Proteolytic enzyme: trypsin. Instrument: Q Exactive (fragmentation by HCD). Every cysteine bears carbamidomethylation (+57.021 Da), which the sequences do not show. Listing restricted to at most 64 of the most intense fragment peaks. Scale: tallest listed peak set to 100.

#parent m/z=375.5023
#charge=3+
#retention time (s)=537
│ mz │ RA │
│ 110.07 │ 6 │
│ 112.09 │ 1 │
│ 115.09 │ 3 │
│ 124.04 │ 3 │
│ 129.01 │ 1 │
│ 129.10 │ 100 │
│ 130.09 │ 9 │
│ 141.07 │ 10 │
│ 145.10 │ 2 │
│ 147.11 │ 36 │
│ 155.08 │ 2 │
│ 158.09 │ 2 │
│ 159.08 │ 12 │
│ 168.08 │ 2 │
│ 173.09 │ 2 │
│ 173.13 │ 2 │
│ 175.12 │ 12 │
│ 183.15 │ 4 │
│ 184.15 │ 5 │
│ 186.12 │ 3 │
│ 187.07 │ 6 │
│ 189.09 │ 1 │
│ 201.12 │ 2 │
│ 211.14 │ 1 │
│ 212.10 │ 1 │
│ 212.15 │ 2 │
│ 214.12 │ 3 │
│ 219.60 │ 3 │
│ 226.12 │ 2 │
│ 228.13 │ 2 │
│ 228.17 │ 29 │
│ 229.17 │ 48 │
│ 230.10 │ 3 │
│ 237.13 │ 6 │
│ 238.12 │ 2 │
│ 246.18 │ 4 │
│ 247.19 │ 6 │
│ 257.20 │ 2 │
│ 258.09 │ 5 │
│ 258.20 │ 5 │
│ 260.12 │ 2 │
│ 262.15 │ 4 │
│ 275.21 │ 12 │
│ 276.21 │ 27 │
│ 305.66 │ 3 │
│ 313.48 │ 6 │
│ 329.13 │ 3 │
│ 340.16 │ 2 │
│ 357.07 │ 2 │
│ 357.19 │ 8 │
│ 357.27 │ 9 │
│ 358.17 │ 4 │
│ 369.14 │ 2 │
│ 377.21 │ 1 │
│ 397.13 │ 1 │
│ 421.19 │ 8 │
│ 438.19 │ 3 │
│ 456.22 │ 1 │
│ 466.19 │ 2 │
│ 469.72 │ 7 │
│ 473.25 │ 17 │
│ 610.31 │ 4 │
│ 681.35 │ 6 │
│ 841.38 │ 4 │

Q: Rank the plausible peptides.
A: GEPCAHPNSR - almost certain, 99%

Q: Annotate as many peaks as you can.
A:
  175.12 y1
  262.15 y2
  473.25 y4
  237.13 y4++
  610.31 y5
  305.66 y5++
  681.35 y6
  841.38 y7
  421.19 y7++
  469.72 y8++
  313.48 y8+++
  187.07 b2
  158.09 y1-NH3
  456.22 y4-NH3
  159.08 a2
  110.07 immonium H
  112.09 immonium R-NH3